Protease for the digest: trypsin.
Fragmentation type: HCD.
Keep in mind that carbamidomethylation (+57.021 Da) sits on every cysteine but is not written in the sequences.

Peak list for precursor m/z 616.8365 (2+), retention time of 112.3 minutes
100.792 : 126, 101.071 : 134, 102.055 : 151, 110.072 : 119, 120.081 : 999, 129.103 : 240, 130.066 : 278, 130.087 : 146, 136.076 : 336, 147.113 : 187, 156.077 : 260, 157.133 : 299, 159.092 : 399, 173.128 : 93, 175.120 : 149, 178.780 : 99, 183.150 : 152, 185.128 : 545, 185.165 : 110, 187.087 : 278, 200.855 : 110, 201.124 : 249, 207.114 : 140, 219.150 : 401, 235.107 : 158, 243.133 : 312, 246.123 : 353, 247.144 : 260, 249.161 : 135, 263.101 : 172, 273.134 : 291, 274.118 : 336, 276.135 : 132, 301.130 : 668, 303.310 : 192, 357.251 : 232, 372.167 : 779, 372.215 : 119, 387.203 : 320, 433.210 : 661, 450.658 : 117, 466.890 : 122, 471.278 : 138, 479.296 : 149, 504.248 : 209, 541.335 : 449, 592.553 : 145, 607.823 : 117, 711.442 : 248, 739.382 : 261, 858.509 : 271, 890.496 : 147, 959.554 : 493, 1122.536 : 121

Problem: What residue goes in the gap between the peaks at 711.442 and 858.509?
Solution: Delta = 147.067; match: phenylalanine (F) (residue mass 147.068).

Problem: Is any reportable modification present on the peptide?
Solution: Negative.

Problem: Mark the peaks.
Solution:
y1 +K 147.113
y3 +PL 357.251
y5 +PS 541.335
y7 +GL 711.442
y8 +F 858.509
y9 +T 959.554
b2 +SW 274.118
y1-H2O 129.103
y1-NH3 130.087
y9-H2O^2 471.278
a2 246.123
imm(F) 120.081
imm(W) 159.092

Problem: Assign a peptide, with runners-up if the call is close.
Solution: SWTFGLPSPLK
How sure: 99%

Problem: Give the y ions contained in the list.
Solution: y1, y3, y5, y7, y8 and y9.

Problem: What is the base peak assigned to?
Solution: That peak, m/z 120.081, is imm(F): the immonium ion of phenylalanine.

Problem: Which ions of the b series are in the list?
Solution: b2.

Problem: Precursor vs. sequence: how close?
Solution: theoretical_mz=616.8373; error=-1.3 ppm.